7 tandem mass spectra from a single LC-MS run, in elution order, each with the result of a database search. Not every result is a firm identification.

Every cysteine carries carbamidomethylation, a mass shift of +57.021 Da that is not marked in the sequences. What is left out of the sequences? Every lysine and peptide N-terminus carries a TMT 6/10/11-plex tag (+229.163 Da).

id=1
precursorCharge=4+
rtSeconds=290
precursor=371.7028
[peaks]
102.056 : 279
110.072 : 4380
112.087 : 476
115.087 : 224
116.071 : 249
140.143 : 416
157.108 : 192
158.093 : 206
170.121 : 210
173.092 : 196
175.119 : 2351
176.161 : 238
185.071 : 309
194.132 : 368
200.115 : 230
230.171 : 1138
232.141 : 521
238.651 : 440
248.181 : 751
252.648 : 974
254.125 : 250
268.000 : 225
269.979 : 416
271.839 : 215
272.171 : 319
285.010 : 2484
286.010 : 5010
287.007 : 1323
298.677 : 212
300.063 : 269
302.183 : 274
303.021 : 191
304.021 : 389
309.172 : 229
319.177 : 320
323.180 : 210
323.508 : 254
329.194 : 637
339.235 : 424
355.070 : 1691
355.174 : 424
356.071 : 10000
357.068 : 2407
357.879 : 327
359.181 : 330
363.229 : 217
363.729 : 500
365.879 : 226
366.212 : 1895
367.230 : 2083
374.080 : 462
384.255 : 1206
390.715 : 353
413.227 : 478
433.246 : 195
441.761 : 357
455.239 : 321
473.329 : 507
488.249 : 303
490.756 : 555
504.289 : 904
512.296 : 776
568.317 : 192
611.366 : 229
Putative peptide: HHAEHSAGRPR
Confidence: near certain
Calculated monoisotopic mass: 1482.7755 Da; Protein's organism: Rattus norvegicus
Peak annotations:
imm(E)	102.056
imm(H)	110.072
imm(R-NH3)	112.087
y1-H2O	157.108
y1-NH3	158.093
y1	175.119
tag ion	230.171
b2++	252.648
y2	272.171
a1	339.235
b1	367.230
y7++	390.715
y8++	455.239
y9++	490.756
b2	504.289

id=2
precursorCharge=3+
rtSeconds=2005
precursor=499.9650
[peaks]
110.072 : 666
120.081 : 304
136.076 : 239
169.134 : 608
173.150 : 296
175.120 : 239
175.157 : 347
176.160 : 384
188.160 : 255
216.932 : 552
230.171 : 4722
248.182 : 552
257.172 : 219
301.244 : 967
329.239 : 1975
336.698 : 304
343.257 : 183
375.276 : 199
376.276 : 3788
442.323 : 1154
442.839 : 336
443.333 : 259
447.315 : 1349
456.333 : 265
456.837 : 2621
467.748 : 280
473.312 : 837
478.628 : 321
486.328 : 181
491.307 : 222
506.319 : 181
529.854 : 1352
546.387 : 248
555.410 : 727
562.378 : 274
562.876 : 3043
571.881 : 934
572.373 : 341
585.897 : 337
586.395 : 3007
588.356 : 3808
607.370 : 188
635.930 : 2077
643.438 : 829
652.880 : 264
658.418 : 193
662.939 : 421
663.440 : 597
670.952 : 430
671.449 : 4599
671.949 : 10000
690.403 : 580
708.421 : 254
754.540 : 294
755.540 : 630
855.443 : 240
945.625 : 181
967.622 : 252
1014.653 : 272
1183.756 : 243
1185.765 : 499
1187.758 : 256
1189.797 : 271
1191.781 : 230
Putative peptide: LYTTM(+15.99)PVAK
Confidence: very likely
Calculated monoisotopic mass: 1496.8678 Da; Protein's organism: Rattus norvegicus
Peak annotations:
imm(Y)	136.076
tag ion	230.171
b1	343.257
y1	376.276
y2	447.315
b2	506.319
y3	546.387
b3	607.370
y4	643.438
b4-H2O	690.403
b4	708.421
b5	855.443

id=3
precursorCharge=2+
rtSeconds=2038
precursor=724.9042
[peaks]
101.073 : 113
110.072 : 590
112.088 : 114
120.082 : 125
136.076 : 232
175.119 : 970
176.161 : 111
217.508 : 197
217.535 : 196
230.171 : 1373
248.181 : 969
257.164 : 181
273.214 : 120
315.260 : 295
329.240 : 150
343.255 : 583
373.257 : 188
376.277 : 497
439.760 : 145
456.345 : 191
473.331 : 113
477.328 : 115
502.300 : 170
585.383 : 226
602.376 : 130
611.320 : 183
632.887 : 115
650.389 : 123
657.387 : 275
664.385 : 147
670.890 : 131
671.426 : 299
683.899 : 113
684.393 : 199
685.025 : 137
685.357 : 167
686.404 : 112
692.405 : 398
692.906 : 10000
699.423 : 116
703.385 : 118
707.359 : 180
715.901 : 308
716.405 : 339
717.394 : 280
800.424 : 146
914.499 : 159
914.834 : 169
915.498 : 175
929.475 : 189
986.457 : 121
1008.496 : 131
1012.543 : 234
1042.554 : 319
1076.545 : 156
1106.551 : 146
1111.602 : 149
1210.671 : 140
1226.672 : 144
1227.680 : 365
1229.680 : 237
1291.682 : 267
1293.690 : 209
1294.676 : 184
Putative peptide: LLENM(+15.99)TEVVR
Confidence: very likely
Calculated monoisotopic mass: 1447.7908 Da; Protein's organism: Rattus norvegicus
Peak annotations:
imm(R-NH3)	112.088
y1	175.119
tag ion	230.171
y2-NH3	257.164
a1	315.260
b1	343.255
y3	373.257
y4	502.300
b3	585.383
p-CH4SO++	692.906
b4	699.423
p-H2O++	715.901
p-H2O++ M+1	716.405
y7-CH4SO	800.424
y8-CH4SO	929.475
y9-CH4SO	1042.554
b7	1076.545
y9	1106.551

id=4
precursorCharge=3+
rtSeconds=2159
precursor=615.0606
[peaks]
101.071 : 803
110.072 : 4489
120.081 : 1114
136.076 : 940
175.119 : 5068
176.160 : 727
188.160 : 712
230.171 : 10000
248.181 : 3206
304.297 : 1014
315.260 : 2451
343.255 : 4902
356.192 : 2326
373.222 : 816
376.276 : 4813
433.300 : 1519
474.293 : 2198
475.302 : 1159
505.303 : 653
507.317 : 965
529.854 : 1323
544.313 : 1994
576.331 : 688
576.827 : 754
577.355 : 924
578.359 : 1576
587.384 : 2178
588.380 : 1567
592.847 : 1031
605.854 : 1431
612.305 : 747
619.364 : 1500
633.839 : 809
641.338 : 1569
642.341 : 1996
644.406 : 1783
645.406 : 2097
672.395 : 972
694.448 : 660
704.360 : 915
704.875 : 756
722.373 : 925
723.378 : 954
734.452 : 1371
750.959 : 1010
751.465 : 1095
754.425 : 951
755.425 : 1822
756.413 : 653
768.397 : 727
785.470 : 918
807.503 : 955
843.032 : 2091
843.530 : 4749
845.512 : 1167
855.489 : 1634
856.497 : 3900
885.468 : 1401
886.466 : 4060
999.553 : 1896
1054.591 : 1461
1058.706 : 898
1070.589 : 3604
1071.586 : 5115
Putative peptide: INSQLPLKDK
Confidence: very likely
Calculated monoisotopic mass: 1842.1547 Da; Protein's organism: Rattus norvegicus
Peak annotations:
imm(Q)	101.071
tag ion	230.171
a1	315.260
b1	343.255
y1	376.276
y5++	529.854
b4	672.395
b9++	734.452
y9++	750.959
y9++ M+1	751.465
b5	785.470
y5	1058.706
Likely also present: LMLGPNPTR (2+), giving y1 175.119, y3 373.222, b2 474.293, b3 587.384, y6 641.338, b4 644.406, y7 754.425, y8 885.468

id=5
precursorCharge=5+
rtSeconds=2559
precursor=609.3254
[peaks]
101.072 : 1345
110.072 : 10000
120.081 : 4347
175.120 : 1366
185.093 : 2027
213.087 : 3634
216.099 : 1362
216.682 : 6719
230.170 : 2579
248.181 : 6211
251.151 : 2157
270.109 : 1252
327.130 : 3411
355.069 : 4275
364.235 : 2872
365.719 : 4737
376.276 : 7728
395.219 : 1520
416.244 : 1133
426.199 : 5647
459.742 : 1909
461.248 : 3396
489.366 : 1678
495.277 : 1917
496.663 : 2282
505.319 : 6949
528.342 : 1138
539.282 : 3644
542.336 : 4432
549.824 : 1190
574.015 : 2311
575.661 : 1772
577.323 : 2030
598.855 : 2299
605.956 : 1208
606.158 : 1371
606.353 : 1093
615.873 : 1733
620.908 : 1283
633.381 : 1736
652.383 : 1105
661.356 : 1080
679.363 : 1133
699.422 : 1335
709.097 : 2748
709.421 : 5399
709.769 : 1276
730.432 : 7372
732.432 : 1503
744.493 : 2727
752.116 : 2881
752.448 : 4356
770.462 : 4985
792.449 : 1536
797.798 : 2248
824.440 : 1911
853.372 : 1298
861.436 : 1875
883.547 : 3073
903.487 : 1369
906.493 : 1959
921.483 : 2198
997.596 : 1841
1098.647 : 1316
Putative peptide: QKPDGVFQEDGPVIHQEMIGGFR
Confidence: toss-up
Lower-ranked matches: DLNLPGETDLVQEEMAQTVPQEK, long shot
Peak annotations, taking the likeliest candidate:
imm(Q)	101.072
imm(H)	110.072
imm(F)	120.081
y1	175.120
tag ion	230.170
b6++	542.336
b7++	615.873

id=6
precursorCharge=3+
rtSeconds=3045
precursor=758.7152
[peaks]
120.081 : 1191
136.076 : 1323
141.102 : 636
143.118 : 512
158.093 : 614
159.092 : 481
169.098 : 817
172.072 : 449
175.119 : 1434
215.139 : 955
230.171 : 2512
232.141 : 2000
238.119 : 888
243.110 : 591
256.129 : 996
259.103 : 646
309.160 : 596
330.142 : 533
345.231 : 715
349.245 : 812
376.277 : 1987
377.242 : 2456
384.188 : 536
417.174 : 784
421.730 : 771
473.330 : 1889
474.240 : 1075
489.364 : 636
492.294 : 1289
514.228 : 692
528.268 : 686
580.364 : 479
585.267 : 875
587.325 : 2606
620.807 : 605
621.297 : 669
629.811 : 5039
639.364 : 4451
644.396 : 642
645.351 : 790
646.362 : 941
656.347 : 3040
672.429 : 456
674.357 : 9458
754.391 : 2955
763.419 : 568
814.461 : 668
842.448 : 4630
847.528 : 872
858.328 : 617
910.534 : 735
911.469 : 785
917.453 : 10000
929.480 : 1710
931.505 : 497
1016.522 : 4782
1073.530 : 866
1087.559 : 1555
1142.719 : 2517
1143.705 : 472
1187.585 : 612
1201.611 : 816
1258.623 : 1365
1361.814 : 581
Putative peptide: DELSPASSGNAVYDFFIGR
Confidence: near certain
Calculated monoisotopic mass: 2273.1167 Da
Peak annotations:
imm(F)	120.081
imm(Y)	136.076
internal PA-CO	141.102
y1-NH3	158.093
internal PA	169.098
internal GN	172.072
y1	175.119
tag ion	230.171
y2	232.141
internal SPA-H2O	238.119
internal GNA	243.110
internal SPA	256.129
internal SGN	259.103
internal SGNA	330.142
b2	474.240
y4	492.294
internal PASSGN	514.228
b3	587.325
y11-H2O++	620.807
y11-NH3++	621.297
y11++	629.811
y5	639.364
a4	646.362
b4-H2O	656.347
b4	674.357
y6	754.391
b6	842.448
b7-H2O	911.469
y7	917.453
b7	929.480
b8	1016.522
b9	1073.530
y9	1087.559
b10	1187.585
y10	1201.611
b11	1258.623

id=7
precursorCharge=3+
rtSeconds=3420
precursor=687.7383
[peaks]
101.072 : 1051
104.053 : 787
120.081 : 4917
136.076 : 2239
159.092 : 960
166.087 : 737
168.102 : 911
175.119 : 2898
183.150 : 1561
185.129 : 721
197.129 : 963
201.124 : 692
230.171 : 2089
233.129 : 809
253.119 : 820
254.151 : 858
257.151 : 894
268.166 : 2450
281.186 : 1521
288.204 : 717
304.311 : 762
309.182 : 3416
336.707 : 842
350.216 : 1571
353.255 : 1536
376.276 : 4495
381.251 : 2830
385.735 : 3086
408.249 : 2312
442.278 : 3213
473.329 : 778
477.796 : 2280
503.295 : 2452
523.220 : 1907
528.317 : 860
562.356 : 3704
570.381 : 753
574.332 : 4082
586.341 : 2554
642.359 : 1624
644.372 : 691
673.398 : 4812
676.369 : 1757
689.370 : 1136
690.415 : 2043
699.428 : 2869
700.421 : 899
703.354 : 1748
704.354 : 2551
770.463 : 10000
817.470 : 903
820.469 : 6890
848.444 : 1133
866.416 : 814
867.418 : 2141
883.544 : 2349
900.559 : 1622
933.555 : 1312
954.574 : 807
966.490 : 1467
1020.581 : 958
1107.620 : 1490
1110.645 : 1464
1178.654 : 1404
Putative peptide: DQLLAIASSLFVASQLR
Confidence: near certain
Calculated monoisotopic mass: 2060.1833 Da; Protein's organism: Rattus norvegicus
Peak annotations:
imm(Q)	101.072
imm(F)	120.081
y1	175.119
internal LA	185.129
internal SL	201.124
tag ion	230.171
y2	288.204
y4	503.295
y5	574.332
b3	586.341
y6	673.398
b4	699.428
b5	770.463
y7	820.469
b6	883.544
y8	933.555
y9	1020.581
y10	1107.620
b9-H2O	1110.645
y11	1178.654

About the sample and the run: The sample comes from Rattus norvegicus. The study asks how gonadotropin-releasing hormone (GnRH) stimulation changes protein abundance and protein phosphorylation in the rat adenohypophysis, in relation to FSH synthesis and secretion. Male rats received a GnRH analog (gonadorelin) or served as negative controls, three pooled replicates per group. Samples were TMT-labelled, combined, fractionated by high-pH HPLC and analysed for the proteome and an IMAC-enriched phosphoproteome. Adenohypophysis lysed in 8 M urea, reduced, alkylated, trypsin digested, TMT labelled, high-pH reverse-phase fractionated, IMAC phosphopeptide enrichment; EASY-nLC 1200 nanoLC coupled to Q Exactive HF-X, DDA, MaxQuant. Sample details: material: adenohypophysis; multiplexed conditions: negative control and GnRH (gonadorelin) treated. The proteins had been digested by trypsin. Fragmentation: HCD.